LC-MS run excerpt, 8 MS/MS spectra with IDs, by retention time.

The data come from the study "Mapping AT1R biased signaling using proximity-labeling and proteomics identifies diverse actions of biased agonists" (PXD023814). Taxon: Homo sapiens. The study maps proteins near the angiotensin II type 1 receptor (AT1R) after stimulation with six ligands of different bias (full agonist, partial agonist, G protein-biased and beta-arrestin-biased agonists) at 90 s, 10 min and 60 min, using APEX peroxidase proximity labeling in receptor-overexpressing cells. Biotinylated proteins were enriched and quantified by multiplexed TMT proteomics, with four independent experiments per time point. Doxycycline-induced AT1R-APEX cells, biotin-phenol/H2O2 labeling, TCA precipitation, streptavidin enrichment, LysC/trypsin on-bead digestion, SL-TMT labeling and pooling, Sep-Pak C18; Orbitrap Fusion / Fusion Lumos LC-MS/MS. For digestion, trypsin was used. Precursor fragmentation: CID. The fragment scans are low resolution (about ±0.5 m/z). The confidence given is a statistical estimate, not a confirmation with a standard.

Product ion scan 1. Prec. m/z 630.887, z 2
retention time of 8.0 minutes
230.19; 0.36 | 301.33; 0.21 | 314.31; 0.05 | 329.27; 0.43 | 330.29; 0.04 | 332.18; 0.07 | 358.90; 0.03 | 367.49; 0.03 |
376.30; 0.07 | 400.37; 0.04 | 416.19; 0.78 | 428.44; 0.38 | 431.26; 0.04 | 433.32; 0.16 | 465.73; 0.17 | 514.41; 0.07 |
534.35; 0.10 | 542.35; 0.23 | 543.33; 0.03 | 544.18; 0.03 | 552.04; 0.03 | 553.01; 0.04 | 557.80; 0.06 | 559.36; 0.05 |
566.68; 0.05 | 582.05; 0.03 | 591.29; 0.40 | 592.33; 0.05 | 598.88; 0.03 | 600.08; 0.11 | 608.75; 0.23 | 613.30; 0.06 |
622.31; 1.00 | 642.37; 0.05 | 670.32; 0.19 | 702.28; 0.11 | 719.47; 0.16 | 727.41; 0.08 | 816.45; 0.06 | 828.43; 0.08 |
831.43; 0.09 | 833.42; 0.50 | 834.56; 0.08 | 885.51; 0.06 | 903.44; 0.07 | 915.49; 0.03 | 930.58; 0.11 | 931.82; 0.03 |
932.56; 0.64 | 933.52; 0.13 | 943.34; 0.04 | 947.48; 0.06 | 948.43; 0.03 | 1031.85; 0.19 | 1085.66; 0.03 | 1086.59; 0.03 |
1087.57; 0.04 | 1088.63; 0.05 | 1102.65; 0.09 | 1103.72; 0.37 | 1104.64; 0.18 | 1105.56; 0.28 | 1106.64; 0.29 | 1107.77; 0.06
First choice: (+229.16)-VVNQGTGK(+229.16) (0.99)
Mods: a TMT 6/10/11-plex tag on the N-terminus and a TMT 6/10/11-plex tag on K8; Backbone bonds with an ion: 7 of 7; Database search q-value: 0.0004
Identified fragments:
301.33 → a1
329.27 → b1
376.30 → y1
400.37 → a2
428.44 → b2
433.32 → y2
514.41 → a3
534.35 → y3
542.35 → b3
543.33 → b3 M+1
591.29 → y4
592.33 → y4 M+1
622.31 → precursor-H2O(2+)
670.32 → b4
719.47 → y5
727.41 → b5
816.45 → y6-NH3
828.43 → b6
833.42 → y6
834.56 → y6 M+1
885.51 → b7
915.49 → y7-NH3
932.56 → y7
933.52 → y7 M+1

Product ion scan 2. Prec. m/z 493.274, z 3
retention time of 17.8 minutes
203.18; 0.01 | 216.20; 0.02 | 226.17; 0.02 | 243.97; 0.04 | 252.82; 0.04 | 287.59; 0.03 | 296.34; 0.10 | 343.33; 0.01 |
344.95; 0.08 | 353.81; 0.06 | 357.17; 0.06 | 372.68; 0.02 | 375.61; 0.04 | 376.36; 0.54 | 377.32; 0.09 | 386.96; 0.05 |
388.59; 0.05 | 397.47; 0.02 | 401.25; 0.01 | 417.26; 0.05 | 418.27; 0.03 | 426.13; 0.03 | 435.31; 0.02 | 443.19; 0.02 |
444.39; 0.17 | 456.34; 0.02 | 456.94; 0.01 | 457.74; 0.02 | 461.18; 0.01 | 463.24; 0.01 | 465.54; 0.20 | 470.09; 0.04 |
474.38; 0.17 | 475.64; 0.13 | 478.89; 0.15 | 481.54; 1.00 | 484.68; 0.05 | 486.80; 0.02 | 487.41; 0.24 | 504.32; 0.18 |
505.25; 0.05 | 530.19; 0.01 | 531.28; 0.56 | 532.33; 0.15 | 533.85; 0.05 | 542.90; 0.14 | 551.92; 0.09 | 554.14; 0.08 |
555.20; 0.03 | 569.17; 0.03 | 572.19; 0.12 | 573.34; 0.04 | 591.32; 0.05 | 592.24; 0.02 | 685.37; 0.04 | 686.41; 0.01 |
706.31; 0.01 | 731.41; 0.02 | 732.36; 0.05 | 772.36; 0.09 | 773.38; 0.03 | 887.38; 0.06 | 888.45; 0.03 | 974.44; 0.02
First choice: (+229.16)-MGLPGSDSQK(+229.16) (0.99)
Mods: a TMT 6/10/11-plex tag on the N-terminus and a TMT 6/10/11-plex tag on K10; Backbone bonds with an ion: 6 of 9; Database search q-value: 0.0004
Identified fragments:
252.82 → y2(2+)
296.34 → y3(2+)
353.81 → y4(2+)
376.36 → y1
377.32 → y1 M+1
444.39 → b7(2+)
474.38 → y7(2+)
478.89 → b8-H2O(2+)
504.32 → y2
505.25 → y2 M+1
531.28 → b3
532.33 → b3 M+1
542.90 → b9-H2O(2+)
551.92 → b9(2+)
591.32 → y3
592.24 → y3 M+1
685.37 → b5
686.41 → b5 M+1
772.36 → b6
773.38 → b6 M+1
887.38 → b7
888.45 → b7 M+1
974.44 → b8

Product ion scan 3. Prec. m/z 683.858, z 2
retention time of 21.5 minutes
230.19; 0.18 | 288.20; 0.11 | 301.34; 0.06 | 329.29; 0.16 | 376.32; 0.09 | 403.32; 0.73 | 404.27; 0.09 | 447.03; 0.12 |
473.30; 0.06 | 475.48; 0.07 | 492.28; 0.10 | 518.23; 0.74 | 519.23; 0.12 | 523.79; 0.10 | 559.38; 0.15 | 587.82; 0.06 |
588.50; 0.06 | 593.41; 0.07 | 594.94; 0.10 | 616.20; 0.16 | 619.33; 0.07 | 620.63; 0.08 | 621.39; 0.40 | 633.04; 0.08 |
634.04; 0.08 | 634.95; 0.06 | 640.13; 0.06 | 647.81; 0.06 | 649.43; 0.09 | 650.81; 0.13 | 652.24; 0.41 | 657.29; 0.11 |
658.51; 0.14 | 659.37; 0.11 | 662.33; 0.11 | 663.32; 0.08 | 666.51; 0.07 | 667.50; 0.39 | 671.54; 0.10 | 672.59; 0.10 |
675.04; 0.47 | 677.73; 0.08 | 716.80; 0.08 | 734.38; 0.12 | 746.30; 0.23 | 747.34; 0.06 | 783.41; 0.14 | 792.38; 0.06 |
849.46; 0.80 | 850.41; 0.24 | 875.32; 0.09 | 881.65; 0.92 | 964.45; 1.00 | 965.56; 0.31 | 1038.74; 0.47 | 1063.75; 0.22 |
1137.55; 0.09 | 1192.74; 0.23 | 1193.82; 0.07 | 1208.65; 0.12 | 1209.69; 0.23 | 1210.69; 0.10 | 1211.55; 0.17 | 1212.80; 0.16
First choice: (+229.16)-VYEIDDVER (0.99)
Mods: a TMT 6/10/11-plex tag on the N-terminus; Backbone bonds with an ion: 8 of 8; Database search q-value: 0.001
Identified fragments:
301.34 → a1
329.29 → b1
403.32 → y3
404.27 → y3 M+1
492.28 → b2
518.23 → y4
519.23 → y4 M+1
593.41 → a3
621.39 → b3
675.04 → precursor-H2O(2+)
734.38 → b4
746.30 → y6
747.34 → y6 M+1
849.46 → b5
850.41 → b5 M+1
875.32 → y7
964.45 → b6
965.56 → b6 M+1
1038.74 → y8
1063.75 → b7
1192.74 → b8
1193.82 → b8 M+1

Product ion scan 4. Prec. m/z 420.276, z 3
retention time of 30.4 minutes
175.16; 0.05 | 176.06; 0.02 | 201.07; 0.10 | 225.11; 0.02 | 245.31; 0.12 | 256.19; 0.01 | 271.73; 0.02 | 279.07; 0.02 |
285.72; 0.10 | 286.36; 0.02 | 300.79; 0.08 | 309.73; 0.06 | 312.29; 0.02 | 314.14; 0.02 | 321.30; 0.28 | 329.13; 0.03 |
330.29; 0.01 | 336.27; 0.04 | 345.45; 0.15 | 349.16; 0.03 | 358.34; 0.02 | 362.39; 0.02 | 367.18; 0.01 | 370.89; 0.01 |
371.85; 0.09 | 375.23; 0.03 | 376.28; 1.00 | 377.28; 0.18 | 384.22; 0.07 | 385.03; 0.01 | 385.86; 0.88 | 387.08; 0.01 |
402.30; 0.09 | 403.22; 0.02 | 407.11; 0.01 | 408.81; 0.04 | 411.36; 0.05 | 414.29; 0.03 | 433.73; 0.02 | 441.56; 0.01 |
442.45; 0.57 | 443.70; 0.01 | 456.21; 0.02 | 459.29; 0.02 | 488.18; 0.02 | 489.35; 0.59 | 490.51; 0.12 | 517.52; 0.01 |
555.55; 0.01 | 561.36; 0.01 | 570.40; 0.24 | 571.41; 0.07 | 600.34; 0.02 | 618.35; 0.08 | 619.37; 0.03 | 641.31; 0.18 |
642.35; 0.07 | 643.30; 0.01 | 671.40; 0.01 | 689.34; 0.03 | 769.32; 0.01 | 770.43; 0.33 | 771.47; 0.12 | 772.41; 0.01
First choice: (+229.16)-VLQAELK(+229.16) (0.99)
Mods: a TMT 6/10/11-plex tag on the N-terminus and a TMT 6/10/11-plex tag on K7; Backbone bonds with an ion: 5 of 6; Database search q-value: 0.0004
Identified fragments:
245.31 → y2(2+)
285.72 → b3(2+)
309.73 → y3(2+)
321.30 → b4(2+)
329.13 → b1
336.27 → y4-H2O(2+)
345.45 → y4(2+)
376.28 → y1
377.28 → y1 M+1
385.86 → b5(2+)
442.45 → b6(2+)
489.35 → y2
490.51 → y2 M+1
570.40 → b3
571.41 → b3 M+1
618.35 → y3
619.37 → y3 M+1
641.31 → b4
642.35 → b4 M+1
689.34 → y4
770.43 → b5
771.47 → b5 M+1

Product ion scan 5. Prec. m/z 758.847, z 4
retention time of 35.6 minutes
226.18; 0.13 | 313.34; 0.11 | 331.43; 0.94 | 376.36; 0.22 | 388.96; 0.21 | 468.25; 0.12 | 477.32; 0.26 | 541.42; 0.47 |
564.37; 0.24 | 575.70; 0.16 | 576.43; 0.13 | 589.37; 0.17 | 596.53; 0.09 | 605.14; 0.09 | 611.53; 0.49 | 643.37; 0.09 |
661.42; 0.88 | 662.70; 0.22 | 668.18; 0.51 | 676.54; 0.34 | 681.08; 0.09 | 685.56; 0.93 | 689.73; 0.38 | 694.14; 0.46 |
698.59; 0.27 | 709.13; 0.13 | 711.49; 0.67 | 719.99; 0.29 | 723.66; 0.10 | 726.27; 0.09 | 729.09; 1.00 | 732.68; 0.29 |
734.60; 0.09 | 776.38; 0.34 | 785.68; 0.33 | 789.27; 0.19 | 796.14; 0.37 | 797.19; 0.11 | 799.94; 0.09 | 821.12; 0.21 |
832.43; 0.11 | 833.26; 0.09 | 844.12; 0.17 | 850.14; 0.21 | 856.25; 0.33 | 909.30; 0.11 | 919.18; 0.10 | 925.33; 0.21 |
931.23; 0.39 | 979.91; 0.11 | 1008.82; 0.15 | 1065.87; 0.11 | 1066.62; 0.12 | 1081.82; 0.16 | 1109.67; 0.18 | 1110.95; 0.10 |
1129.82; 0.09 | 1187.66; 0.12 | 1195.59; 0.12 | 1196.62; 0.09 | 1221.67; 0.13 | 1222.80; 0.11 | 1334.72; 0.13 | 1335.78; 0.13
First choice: (+42.01)-AEPQPPSGGLTDEAALSC(+57.02)C(+57.02)SDADPSTK(+229.16) (0.99)
Mods: acetylation on the N-terminus, carbamidomethylation on C18, carbamidomethylation on C19 and a TMT 6/10/11-plex tag on K27; Backbone bonds with an ion: 11 of 26; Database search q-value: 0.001
Identified fragments:
331.43 → y4(2+)
376.36 → y1
388.96 → y5(2+)
468.25 → b4
477.32 → y2
564.37 → y3
643.37 → y4-H2O
661.42 → y4
685.56 → y10(2+)
729.09 → y11(2+)
732.68 → b15(2+)
776.38 → y5
789.27 → b8-NH3 or b16(2+)
821.12 → y13(2+)
832.43 → b17(2+)
856.25 → y14(2+)

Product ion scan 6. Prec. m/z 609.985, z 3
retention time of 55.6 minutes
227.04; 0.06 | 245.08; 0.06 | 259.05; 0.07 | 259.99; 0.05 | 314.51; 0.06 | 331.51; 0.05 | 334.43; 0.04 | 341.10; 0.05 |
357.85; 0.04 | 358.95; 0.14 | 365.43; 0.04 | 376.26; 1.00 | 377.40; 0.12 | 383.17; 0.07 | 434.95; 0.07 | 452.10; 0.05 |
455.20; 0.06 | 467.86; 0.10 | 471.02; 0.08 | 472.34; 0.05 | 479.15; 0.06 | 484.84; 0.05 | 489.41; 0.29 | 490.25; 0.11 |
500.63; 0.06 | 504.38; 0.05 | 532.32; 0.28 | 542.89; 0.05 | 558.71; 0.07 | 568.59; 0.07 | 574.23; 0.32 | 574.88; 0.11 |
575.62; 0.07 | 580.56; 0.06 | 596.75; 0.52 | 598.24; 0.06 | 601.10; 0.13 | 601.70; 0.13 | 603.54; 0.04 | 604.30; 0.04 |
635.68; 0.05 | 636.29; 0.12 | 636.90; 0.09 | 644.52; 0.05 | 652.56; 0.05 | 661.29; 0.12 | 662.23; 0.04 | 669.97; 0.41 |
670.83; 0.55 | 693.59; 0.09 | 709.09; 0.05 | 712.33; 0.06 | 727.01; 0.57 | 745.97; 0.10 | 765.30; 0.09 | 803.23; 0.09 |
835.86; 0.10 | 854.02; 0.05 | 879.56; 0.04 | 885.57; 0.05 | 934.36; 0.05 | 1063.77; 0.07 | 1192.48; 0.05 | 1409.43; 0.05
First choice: (+229.16)-EDTMEVEEFLK(+229.16) (0.99)
Mods: a TMT 6/10/11-plex tag on the N-terminus and a TMT 6/10/11-plex tag on K11; Backbone bonds with an ion: 6 of 10; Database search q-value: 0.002
Identified fragments:
245.08 → y2(2+)
358.95 → b1
376.26 → y1
377.40 → y1 M+1
383.17 → y4(2+)
467.86 → b6(2+)
472.34 → y2-NH3
489.41 → y2
490.25 → y2 M+1
532.32 → b7(2+)
596.75 → b8(2+)
636.29 → y3
661.29 → b9-H2O(2+)
669.97 → b9(2+)
727.01 → b10(2+)
765.30 → y4
934.36 → b6
1192.48 → b8

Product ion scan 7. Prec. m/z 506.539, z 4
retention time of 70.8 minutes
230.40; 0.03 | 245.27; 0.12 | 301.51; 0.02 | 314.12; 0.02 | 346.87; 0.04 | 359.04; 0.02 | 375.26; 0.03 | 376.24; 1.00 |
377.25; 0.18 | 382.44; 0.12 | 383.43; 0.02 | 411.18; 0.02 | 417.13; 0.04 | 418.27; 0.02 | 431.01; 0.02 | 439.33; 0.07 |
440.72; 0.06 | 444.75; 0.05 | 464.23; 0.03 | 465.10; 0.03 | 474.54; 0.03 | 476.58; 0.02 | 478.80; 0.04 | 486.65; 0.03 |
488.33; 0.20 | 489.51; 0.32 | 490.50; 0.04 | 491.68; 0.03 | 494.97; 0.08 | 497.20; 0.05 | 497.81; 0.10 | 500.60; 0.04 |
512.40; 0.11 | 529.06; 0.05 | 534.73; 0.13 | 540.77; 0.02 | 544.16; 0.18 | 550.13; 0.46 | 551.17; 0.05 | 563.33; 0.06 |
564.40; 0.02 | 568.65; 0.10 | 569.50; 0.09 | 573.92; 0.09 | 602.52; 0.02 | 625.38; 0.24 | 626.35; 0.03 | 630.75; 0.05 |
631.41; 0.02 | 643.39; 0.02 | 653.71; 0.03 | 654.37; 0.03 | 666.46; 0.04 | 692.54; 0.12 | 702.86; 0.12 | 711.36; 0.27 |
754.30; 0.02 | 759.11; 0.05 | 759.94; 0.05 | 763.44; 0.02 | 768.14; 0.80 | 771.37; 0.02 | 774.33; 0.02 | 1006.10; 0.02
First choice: (+229.16)-AYVEANQMLGDLIK(+229.16) (0.99)
Mods: a TMT 6/10/11-plex tag on the N-terminus and a TMT 6/10/11-plex tag on K14; Backbone bonds with an ion: 10 of 13; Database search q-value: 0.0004
Identified fragments:
245.27 → y2(2+)
376.24 → y1
377.25 → y1 M+1
382.44 → b5(2+)
464.23 → b2
489.51 → y2
490.50 → y2 M+1
563.33 → b3
564.40 → b3 M+1
568.65 → b8(2+)
573.92 → y8(2+)
602.52 → y3
625.38 → b9(2+)
666.46 → y10(2+)
692.54 → b4
711.36 → b11(2+)
763.44 → b5
768.14 → b12(2+)

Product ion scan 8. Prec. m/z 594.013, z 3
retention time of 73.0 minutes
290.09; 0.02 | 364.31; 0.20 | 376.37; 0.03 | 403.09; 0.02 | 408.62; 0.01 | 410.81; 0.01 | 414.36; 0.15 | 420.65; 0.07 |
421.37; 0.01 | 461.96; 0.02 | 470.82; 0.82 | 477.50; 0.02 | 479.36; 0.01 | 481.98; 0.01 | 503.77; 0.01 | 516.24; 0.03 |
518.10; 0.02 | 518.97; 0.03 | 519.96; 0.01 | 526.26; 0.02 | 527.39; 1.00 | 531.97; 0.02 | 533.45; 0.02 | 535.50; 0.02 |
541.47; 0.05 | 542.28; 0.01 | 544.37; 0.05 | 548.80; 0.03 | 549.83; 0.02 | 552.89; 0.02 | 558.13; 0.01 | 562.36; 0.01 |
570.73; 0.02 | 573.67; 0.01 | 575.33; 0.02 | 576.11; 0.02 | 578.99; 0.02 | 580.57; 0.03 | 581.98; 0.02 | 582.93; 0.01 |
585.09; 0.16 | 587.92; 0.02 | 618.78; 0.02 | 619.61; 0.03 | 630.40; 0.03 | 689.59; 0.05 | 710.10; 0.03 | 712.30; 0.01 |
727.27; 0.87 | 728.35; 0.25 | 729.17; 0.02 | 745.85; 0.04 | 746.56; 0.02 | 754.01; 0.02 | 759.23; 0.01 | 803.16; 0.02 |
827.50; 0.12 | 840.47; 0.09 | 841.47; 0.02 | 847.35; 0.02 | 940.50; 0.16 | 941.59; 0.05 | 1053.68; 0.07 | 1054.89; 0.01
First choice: (+229.16)-NSLPDALLPNLLDR (0.99)
Mods: a TMT 6/10/11-plex tag on the N-terminus; Backbone bonds with an ion: 7 of 13; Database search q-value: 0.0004
Identified fragments:
364.31 → y6(2+)
414.36 → b6(2+) or b2-NH3
470.82 → b7(2+)
477.50 → y8(2+)
516.24 → y4
527.39 → b8(2+)
544.37 → b3
618.78 → y11(2+)
630.40 → y5
689.59 → b11(2+)
710.10 → y13-H2O(2+)
727.27 → y6
728.35 → y6 M+1
827.50 → b6
840.47 → y7
841.47 → y7 M+1
940.50 → b7
941.59 → b7 M+1
1053.68 → b8